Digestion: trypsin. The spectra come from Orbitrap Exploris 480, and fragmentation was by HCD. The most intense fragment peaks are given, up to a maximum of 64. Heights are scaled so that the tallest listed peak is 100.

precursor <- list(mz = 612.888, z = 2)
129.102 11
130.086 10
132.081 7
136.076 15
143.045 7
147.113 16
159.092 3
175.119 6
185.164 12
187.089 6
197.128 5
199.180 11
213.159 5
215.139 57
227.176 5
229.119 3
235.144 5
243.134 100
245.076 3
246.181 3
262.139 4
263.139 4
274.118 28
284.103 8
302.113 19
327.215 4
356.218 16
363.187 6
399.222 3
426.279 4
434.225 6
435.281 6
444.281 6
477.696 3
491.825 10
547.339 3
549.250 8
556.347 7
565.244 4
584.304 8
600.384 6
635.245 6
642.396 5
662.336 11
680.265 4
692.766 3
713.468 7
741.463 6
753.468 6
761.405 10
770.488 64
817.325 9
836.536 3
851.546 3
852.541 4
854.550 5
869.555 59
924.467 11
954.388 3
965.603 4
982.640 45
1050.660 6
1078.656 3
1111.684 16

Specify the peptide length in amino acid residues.
Its length is 11 residues.

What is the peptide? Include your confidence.
IEIVGIRPTVK
ID confidence: firm

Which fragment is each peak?
m/z 129.102: y1-H2O+
m/z 130.086: y1-NH3+
m/z 147.113: y1+
m/z 185.164: internal-IV-CO
m/z 213.159: internal-IV
m/z 215.139: a2+
m/z 243.134: b2+
m/z 246.181: y2+
m/z 327.215: internal-GIR
m/z 356.218: b3+
m/z 399.222: internal-EIVG
m/z 426.279: internal-VGIR
m/z 435.281: y8++
m/z 444.281: y4+
m/z 491.825: y9++
m/z 547.339: y10-H2O++
m/z 556.347: y10++
m/z 600.384: y5+
m/z 713.468: y6+
m/z 753.468: y7-NH3+
m/z 770.488: y7+
m/z 851.546: y8-H2O+
m/z 869.555: y8+
m/z 982.640: y9+
m/z 1050.660: a10+
m/z 1078.656: b10+
m/z 1111.684: y10+